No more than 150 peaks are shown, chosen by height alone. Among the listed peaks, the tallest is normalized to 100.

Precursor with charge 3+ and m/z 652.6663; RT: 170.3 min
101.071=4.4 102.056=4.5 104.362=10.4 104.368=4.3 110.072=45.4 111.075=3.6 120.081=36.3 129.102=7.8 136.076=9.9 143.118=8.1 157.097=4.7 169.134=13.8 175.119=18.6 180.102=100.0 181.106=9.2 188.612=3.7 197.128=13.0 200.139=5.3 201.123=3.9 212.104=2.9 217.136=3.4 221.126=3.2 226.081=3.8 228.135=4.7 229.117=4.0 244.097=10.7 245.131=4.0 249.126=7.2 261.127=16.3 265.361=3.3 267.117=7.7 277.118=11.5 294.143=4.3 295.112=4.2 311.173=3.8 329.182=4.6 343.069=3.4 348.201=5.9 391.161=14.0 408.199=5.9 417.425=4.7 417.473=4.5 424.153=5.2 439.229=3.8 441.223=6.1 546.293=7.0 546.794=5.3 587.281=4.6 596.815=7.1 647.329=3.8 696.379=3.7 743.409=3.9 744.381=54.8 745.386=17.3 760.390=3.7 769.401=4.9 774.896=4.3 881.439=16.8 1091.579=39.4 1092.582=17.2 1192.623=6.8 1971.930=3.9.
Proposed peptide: IM(ox)FENLTPLHPNQVMR
Certainty: confident
Formula: C86H138N24O24S2 | Error: +0.7 ppm | Share of listed intensity explained: 63% | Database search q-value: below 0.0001 | Protein: Transcription termination factor Rho (rho, A0ABR4RBF0) | Organism: Bordetella bronchiseptica
Peak annotations: y6 = 744.381; imm(H) = 110.072; y9 = 1091.579; imm(F) = 120.081; y1 = 175.119; y6 iso1 = 745.386; y9 iso1 = 1092.582; y7 = 881.439; b2 = 261.127; internal FEN = 391.161; b2-CH4SO = 197.128; internal FE = 277.118; internal M(ox)F-CO = 267.117; internal FE-CO = 249.126; y10²⁺ = 596.815; y9²⁺ = 546.293; y10 = 1192.623; y7²⁺ = 441.223; b3 = 408.199; internal PLH = 348.201; internal NL-CO = 200.139; y9²⁺ iso1 = 546.794; internal M(ox)FE = 424.153; internal NL = 228.135; b5-CH4SO = 587.281; internal NLT = 329.182; imm(E) = 102.056; imm(Q) = 101.071; y13²⁺ = 774.896; internal M(ox)F = 295.112; y5 = 647.329; internal PNQV = 439.229; internal NLT-H2O = 311.173; imm(H) iso1 = 111.075; internal PN = 212.104

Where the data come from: Biological source: Bordetella bronchiseptica. French press lysis; ultracentrifugation into soluble and insoluble fractions; short SDS-PAGE stacking, one gel slice per sample, in-gel trypsin digestion; nanoLC C18 500 mm, 170 min gradient; Q Exactive HCD top-15 DDA. Sample conditions: material: cells; medium: Stainer-Scholte medium. Digested with trypsin. Instrument for these spectra: Q Exactive.